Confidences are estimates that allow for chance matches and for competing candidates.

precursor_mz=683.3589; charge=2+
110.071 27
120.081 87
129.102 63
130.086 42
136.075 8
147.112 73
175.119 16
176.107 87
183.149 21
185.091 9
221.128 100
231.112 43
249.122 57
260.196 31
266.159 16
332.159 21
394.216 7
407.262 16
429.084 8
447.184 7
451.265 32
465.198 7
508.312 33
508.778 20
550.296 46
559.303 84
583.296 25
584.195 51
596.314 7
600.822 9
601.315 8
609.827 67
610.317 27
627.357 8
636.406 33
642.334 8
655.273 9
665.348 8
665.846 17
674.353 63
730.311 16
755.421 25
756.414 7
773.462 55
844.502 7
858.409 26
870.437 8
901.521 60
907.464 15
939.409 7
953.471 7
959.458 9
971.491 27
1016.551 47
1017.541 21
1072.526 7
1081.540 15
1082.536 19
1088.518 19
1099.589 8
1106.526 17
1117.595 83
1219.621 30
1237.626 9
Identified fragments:
* 147.112 = y1 +K
* 260.196 = y2 +L
* 407.262 = y3 +F
* 508.312 = y4 +T
* 636.406 = y5 +K
* 773.462 = y6 +H
* 844.502 = y7 +A
* 901.521 = y8 +G
* 451.265 = y8++
* 1016.551 = y9 +D
* 508.778 = y9++
* 1117.595 = y10 +T
* 559.303 = y10++
* 609.827 = y11++ +T
* 249.122 = b2 +FT
* 465.198 = b4 +TD
* 730.311 = b7 +GAH
* 858.409 = b8 +K
* 959.458 = b9 +T
* 1106.526 = b10 +F
* 1219.621 = b11 +L
* 129.102 = y1-H2O
* 130.086 = y1-NH3
* 1099.589 = y10-H2O
* 550.296 = y10-H2O++
* 600.822 = y11-H2O++
* 231.112 = b2-H2O
* 332.159 = b3-H2O
* 447.184 = b4-H2O
* 1088.518 = b10-H2O
* 221.128 = a2
* 674.353 = prec-H2O++
* 266.159 = int. HK
* 394.216 = int. GAHK
* 110.071 = imm. H
* 120.081 = imm. F
Hits:
#1 FTTDGAHKTFLK - 99%
PTMs: none
Formula: C63H96N16O18
Error: -4.1 ppm
Intensity explained: 74%
Bonds covered: 11 of 11
Protein's organism: Homo sapiens
Neutral mass: 1364.703 Da
Order taken from the database: none

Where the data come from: The sample derives from Homo sapiens. Fragmentation was carried out by HCD.